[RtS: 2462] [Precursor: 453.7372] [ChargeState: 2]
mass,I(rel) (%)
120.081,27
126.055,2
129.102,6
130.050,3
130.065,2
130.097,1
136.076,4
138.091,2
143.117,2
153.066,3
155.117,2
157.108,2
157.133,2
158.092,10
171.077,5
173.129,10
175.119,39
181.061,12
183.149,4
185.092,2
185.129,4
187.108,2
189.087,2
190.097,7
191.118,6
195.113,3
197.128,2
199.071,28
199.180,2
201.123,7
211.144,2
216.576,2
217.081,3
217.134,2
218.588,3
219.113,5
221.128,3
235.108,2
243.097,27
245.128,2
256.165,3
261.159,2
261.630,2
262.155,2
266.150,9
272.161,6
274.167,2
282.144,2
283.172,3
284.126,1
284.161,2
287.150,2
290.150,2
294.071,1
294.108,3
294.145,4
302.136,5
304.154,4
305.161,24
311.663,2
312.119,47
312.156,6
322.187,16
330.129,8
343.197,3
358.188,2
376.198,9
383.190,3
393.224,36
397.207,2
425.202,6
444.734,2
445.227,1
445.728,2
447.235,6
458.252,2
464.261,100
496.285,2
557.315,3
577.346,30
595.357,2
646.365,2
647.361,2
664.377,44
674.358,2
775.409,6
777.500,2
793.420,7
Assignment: [Acetyl]-AESLAAFR
Assignment confidence: almost certain
Lower-ranked matches: none found
Formula: C40H63N11O13 | Calculated monoisotopic mass: 905.4607 Da | Mass error: -0.9 ppm | Share of listed intensity explained: 78% | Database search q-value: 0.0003 | Neutral mass: 905.460 Da
Labelled peaks:
120.08: imm(F)
157.11: y1-H2O
157.13: internal-LA-CO
158.09: y1-NH3
173.13: internal-SL-CO
175.12: y1
185.13: internal-LA
189.09: internal-ES-CO
191.12: internal-AF-CO
199.07: internal-ES-H2O
201.12: internal-SL
217.08: internal-ES
219.11: internal-AF
243.10: b2
256.17: internal-LAA
272.16: internal-SLA
290.15: internal-AAF
302.14: a3
305.16: y2-NH3
312.12: b3-H2O
322.19: y2
330.13: b3
343.20: internal-SLAA
376.20: y3-NH3
393.22: y3
425.20: b4-H2O
444.73: prec-H2O 2+
445.23: prec-NH3 2+
447.24: y4-NH3
464.26: y4
577.35: y5
646.37: y6-H2O
664.38: y6
775.41: y7-H2O
793.42: y7

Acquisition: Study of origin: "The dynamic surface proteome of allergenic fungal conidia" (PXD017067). The sample: organism: Alternaria alternata; material: resting conidia. Enzyme: trypsin. The mass spectrometer used for acquisition was Q Exactive.